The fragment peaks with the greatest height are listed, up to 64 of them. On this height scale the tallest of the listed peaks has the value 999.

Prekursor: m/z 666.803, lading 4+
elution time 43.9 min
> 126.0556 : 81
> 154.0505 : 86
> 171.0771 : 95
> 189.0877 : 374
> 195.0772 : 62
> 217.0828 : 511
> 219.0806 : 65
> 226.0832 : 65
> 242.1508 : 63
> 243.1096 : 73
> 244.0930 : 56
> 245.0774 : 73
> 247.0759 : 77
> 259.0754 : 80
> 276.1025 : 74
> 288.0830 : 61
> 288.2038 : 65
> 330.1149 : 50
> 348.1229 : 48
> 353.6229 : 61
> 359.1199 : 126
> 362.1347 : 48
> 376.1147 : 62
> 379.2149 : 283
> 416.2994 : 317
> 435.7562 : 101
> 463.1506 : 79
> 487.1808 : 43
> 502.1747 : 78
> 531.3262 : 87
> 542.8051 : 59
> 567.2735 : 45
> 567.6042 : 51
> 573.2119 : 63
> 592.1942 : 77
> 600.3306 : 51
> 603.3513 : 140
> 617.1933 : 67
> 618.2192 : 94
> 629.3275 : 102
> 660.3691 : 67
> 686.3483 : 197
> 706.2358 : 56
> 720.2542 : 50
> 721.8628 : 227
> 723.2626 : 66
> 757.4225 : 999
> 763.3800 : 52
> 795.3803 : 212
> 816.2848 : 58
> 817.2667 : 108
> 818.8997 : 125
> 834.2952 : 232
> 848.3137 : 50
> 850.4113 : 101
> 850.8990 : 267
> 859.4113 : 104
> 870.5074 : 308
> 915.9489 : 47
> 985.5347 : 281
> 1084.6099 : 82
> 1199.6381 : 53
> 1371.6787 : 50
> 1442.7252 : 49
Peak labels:
m/z 416.2994: y(3) +LRK
m/z 531.3262: y(4) +D
m/z 660.3691: y(5) +E
m/z 757.4225: y(6) +P
m/z 379.2149: y(6)^2+
m/z 870.5074: y(7) +L
m/z 435.7562: y(7)^2+
m/z 985.5347: y(8) +D
m/z 1084.6099: y(9) +V
m/z 542.8051: y(9)^2+
m/z 1199.6381: y(10) +D
m/z 1371.6787: y(12) +GD
m/z 686.3483: y(12)^2+
m/z 1442.7252: y(13) +A
m/z 721.8628: y(13)^2+
m/z 795.3803: y(14)^2+ +M[Oxidation]
m/z 859.4113: y(15)^2+ +Q
m/z 915.9489: y(16)^2+ +I
m/z 217.0828: b(2) +SE
m/z 348.1229: b(3) +M
m/z 463.1506: b(4) +D
m/z 592.1942: b(5) +E
m/z 706.2358: b(6) +N
m/z 834.2952: b(7) +Q
m/z 763.3800: y(14)-CH4SO^2+
m/z 850.4113: y(15)-H2O^2+
m/z 850.8990: y(15)-NH3^2+
m/z 330.1149: b(3)-H2O
m/z 816.2848: b(7)-H2O
m/z 817.2667: b(7)-NH3
m/z 189.0877: a(2)
m/z 219.0806: int(M[Oxidation]A)
m/z 226.0832: int(EN-H2O)
m/z 242.1508: int(QI)
m/z 243.1096: int(NQ)
m/z 244.0930: int(EN)
m/z 245.0774: int(DE)
m/z 247.0759: int(MD)
m/z 276.1025: int(QM[Oxidation])
m/z 288.0830: int(GDD)
m/z 359.1199: int(DEN)
m/z 487.1808: int(DENQ)
Peptide: SEMDENQIQM[Oxidation]AGDDVDLPEDLRK (99%)
Mods: oxidation on M10
Elemental formula: C107H174N30O45S2
Theoretical neutral mass: 2663.1691 Da
Taxon: Homo sapiens
Order taken from the database: S1-E2, G12-D13, L21-K23

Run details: Derived from Homo sapiens. Proteins were cut into peptides with trypsin. Fragmentation | HCD.